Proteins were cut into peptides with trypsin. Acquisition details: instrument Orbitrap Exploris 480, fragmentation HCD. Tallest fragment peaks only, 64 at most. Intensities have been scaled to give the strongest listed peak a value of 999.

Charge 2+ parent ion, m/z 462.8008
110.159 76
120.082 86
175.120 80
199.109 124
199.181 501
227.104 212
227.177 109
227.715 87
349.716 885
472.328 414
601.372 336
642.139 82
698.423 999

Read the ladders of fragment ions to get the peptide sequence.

The precursor ion (m/z 462.8008, charge 2+) has a neutral mass of 923.587 Da.

y ions, from the C-terminus, starting at water plus a proton (19.018):
y1 175.120: +156.102 = R
y? 472.328: +297.208 = a gap, left open
y? 601.372: +129.044 = E
y? 698.423: +97.051 = P
MH+ minus the last y ion: 226.17 = a mass that would fit L/I + L/I

These steps get as far as [226.17]PE[297.208]R, leaving the gaps open.

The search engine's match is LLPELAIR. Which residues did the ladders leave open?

The gap of 226.17 is LL, calculated 226.168.
The gap of 297.208 is LAI, calculated 297.205.
Peptide mass: 923.580 Da (calculated).

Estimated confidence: 98%
Assignments: 175.120 y1; 199.109 internal PE-CO; 199.181 a2; 227.104 internal PE; 227.177 b2; 349.716 y6^2+; 472.328 y4; 601.372 y5; 698.423 y6